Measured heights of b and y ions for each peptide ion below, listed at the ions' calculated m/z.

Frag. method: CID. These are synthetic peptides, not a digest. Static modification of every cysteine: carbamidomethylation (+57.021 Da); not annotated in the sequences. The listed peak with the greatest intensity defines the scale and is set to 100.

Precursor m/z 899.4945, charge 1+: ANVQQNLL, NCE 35
413.214|3[b4]  487.287|6[y4]  541.273|9[b5]
615.346|8[y5]  655.316|14[b6]  714.414|6[y6]
768.400|100[b7]  828.457|1[y7]

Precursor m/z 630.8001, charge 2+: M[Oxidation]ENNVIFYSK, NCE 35
234.145|19[y2]  277.085|6[b2]  329.184|1[y5(2+)]
378.718|3[y6(2+)]  391.128|7[b3]  397.208|43[y3]
492.761|1[y8(2+)]  505.171|28[b4]  544.277|100[y4]
557.282|10[y9(2+)]  604.240|49[b5]  657.361|64[y5]
717.324|25[b6]  756.429|41[y6]  864.392|15[b7]
870.472|16[y7]  984.515|42[y8]  1027.455|15[b8]
1113.557|7[y9]  1114.487|8[b9]

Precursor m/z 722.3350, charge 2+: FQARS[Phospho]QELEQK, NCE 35
275.171|35[y2]  276.134|29[b2]  347.171|11[b3]
387.703|16[y6(2+)]  399.668|2[b6(2+)]  404.214|24[y3]
464.190|2[b7(2+)]  503.272|35[b4]  517.298|82[y4]
520.732|10[b8(2+)]  549.253|7[y8(2+)]  584.772|56[y9(2+)]
585.253|4[b9(2+)]  646.341|34[y5]  649.282|42[b10(2+)]
670.271|25[b5]  774.399|28[y6]  798.329|4[b6]
927.372|48[b7]  941.398|21[y7]  1040.456|100[b8]
1097.499|4[y8]  1168.536|12[y9]  1169.499|99[b9]
1296.594|2[y10]  1297.557|18[b10]

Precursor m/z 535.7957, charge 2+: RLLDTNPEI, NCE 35
261.145|4[y2]  270.192|1[b2]  357.201|2[b6(2+)]
358.197|56[y3]  383.277|5[b3]  405.727|13[b7(2+)]
470.248|100[b8(2+)]  472.240|8[y4]  498.303|6[b4]
573.288|3[y5]  599.351|6[b5]  688.315|3[y6]
713.394|81[b6]  801.399|5[y7]  810.447|2[b7]
939.489|21[b8]

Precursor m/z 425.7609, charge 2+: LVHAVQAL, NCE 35
132.102|23[y1]  203.139|46[y2]  213.160|1[b2]
319.685|1[y6(2+)]  324.695|7[b6(2+)]  331.198|14[y3]
350.219|5[b3]  360.214|100[b7(2+)]  369.219|2[y7(2+)]
501.303|2[y5]  520.324|27[b5]  638.362|4[y6]
648.383|83[b6]  719.420|96[b7]  737.430|3[y7]

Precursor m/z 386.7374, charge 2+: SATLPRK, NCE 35
147.113|5[y1]  159.076|18[b2]  257.179|2[y4(2+)]
260.124|37[b3]  303.214|1[y2]  307.703|92[y5(2+)]
313.685|3[b6(2+)]  343.221|20[y6(2+)]  373.208|4[b4]
400.267|100[y3]  513.351|47[y4]  614.398|75[y5]
626.362|10[b6]

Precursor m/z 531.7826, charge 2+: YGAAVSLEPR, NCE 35
175.119|1[y1]  221.092|10[b2]  272.172|19[y2]
292.129|15[b3]  350.703|1[y6(2+)]  363.166|16[b4]
401.214|14[y3]  421.740|2[y8(2+)]  462.235|38[b5]
514.298|16[y4]  549.267|4[b6]  601.330|100[y5]
662.351|5[b7]  700.399|43[y6]  771.436|18[y7]
791.393|10[b8]  842.473|7[y8]  899.495|3[y9]